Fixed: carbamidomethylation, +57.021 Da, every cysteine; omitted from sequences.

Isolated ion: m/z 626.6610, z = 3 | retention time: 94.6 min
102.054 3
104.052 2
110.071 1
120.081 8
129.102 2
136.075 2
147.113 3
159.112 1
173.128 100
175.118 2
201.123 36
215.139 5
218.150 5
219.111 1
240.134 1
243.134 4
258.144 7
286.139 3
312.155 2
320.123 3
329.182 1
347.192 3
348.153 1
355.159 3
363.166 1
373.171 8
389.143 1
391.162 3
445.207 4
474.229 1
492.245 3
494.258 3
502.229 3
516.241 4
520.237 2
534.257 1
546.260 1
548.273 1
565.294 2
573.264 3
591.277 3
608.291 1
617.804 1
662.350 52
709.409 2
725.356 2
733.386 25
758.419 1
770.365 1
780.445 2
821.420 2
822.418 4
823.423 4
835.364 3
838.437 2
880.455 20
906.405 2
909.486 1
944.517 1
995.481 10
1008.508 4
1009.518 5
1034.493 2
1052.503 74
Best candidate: DGRPVAELMEAGAHVIGR
Reliability: highly likely, 90%
Modifications: none; Elemental formula: C79H132N26O25S; Error: +1.8 ppm; Neutral mass: 1876.961 Da; Order not shown by the fragments: D1-E7, G12-G17
Ions assigned: 102.054 immonium E, 104.052 immonium M, 110.071 immonium H, 175.118 y1, 709.409 y7, 725.356 b7, 780.445 y8, 821.420 b8-NH3, 838.437 b8, 909.486 y9
Likely also present: SLGDFAPAFEAK, 2+, precursor 626.81. Ions: 147.113 y1, 201.123 b2, 218.150 y2, 258.144 b3, 347.192 y3, 373.171 b4, 494.258 y4, 520.237 b5, 565.294 y5, 591.277 b6, 662.350 y6, 733.386 y7, 880.455 y8, 995.481 y9, 1052.503 y10

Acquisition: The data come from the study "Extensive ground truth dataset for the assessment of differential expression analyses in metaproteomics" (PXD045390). Cleaved with trypsin. Acquisition: HCD on Orbitrap Exploris 480.